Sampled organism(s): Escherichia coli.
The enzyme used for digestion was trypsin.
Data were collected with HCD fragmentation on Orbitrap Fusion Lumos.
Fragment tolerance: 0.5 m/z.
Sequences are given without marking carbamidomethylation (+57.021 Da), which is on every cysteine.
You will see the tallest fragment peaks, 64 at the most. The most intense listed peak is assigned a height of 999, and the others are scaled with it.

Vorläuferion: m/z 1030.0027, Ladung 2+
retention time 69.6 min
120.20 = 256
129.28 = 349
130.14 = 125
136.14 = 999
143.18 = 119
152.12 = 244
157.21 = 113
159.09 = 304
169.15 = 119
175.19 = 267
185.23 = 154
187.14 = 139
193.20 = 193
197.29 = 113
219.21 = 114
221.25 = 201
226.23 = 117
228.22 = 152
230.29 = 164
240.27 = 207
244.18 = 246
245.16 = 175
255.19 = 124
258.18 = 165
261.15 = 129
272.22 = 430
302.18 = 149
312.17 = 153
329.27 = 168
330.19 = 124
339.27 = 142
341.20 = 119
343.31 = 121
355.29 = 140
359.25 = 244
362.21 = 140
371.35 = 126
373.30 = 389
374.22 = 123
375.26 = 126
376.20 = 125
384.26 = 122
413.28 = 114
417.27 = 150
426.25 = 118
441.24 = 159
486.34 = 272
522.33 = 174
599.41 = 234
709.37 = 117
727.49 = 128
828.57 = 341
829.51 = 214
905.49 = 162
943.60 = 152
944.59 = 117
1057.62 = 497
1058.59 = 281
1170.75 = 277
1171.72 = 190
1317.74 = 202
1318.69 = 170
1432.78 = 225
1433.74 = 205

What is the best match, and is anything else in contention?
GYYGWDFINDTQILTPR
Match probability: 99%
Other contenders: nothing close

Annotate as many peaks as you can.
  120.20 F immonium
  136.14 Y immonium
  157.21 y1-H2O
  159.09 W immonium
  175.19 y1
  193.20 a2
  221.25 b2
  255.19 y2-NH3
  272.22 y2
  355.29 y3-H2O
  373.30 y3
  374.22 y3 isotope
  384.26 b3
  413.28 a4
  441.24 b4
  486.34 y4
  599.41 y5
  727.49 y6
  828.57 y7
  829.51 y7 isotope
  943.60 y8
  944.59 y8 isotope
  1057.62 y9
  1058.59 y9 isotope
  1170.75 y10
  1171.72 y10 isotope
  1317.74 y11
  1318.69 y11 isotope
  1432.78 y12
  1433.74 y12 isotope